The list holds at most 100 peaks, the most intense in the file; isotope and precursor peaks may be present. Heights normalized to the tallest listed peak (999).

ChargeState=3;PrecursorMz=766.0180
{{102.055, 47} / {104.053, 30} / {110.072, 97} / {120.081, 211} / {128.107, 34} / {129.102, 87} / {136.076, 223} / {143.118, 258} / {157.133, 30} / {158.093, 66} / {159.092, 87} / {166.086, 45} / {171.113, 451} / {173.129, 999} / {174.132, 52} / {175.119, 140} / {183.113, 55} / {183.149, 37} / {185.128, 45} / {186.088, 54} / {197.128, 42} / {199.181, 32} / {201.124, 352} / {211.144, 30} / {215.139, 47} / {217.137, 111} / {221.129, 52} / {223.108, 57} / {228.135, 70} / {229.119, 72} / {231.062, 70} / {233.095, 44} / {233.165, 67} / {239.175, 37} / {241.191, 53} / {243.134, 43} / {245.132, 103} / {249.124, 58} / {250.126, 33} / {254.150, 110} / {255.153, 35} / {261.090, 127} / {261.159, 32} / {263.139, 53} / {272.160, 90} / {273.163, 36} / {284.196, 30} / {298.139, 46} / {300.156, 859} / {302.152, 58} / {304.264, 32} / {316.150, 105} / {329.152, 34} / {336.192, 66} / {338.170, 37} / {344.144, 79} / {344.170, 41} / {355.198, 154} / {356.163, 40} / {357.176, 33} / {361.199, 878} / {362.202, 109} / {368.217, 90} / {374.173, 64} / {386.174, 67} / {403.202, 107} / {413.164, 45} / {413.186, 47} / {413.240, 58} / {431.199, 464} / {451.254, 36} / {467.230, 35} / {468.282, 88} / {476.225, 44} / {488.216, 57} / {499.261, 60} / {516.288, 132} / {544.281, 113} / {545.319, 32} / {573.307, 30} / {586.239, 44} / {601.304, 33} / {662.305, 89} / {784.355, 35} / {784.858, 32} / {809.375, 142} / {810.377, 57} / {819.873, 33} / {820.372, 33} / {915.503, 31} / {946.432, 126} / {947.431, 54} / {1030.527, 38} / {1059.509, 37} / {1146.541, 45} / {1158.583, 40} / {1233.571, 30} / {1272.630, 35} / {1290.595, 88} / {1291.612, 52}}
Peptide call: SLDDLNAGGYGSSLHFWDWR
Conf.: secure
Modified residues: none
Formula: C104H142N28O32
Calculated monoisotopic mass: 2295.0345 Da
Mass error: -1.0 ppm
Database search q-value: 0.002
Neutral mass: 2295.032 Da
Cleavage: one end was not made by the enzyme
Fragment ions: 173.129 a2, 361.199 y2, 201.124 b2, 136.076 imm(Y), 120.081 imm(F), 809.375 y5, 175.119 y1, 946.432 y6, 362.202 y2 iso1, 316.150 b3, 110.072 imm(H), 662.305 y4, 1290.595 y10, 159.092 imm(W), 344.144 int LDD, 229.119 int LD, 228.135 int LN, 231.062 int DD, 158.093 y1-NH3, 810.377 y5 iso1, 183.113 b2-H2O, 186.088 int NA, 947.431 y6 iso1, 174.132 a2 iso1, 298.139 b3-H2O, 413.164 b4-H2O, 1146.541 y8, 586.239 int HFWD, 476.225 y3, 344.170 y2-NH3, 1059.509 y7, 784.355 y13²⁺, 820.372 y14²⁺ iso1, 819.873 y14²⁺, 784.858 y13²⁺ iso1, 1233.571 y9

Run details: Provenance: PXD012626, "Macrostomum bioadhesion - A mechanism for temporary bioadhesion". The sample comes from Macrostomum lignano. Sample details: strain: DV1. Proteins were subjected to digestion with trypsin. Instrument and fragmentation method: Q Exactive, HCD.